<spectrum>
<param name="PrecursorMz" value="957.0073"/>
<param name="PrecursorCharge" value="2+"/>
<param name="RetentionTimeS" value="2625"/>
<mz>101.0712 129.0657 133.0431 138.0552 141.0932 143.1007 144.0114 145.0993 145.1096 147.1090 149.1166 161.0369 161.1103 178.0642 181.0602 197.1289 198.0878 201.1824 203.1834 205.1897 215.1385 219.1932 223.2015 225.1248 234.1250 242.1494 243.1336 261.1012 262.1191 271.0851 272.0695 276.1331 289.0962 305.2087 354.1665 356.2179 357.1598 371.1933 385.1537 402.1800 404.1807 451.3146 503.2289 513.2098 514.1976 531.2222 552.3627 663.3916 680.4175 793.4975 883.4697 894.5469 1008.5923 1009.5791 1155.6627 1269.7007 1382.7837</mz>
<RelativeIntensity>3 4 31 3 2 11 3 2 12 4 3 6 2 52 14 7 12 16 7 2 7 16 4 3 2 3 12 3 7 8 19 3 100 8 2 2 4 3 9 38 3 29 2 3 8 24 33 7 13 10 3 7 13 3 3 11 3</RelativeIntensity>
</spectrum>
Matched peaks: y1 (451.3146) | y2 (552.3627) | y3 (680.4175) | y4 (793.4975) | y5 (894.5469) | y6 (1008.5923) | y7 (1155.6627) | y8 (1269.7007) | y9 (1382.7837) | b2 (289.0962) | b3 (402.1800) | b4 (531.2222) | y3-NH3 (663.3916) | b2-H2O (271.0851) | b2-NH3 (272.0695) | b3-NH3 (385.1537) | b4-H2O (513.2098) | b4-NH3 (514.1976) | a1 (133.0431) | a2 (261.1012) | int TL-H2O (197.1289) | int TL (215.1385) | int QL (242.1494) | int LE (243.1336) | int NF (262.1191) | int LEI (356.2179) | imm. Q (101.0712) | whole tag (305.2087)
Assignment: C[+57.0215]QLEINFNTLQTK[+304.2054], almost certain
Modified residues: carbamidomethylation on C1 and an iTRAQ 8-plex tag on K13 | Chemical formula: C76[13C]7H137N22[15N]O26S | Calculated mass: 1912.0031 Da | Precursor error: -1.6 ppm | Bond coverage: 11 of 12 | Order taken from the database: C1-Q2

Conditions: The peptides come from proteins digested with trypsin. Instrument of acquisition: Q Exactive.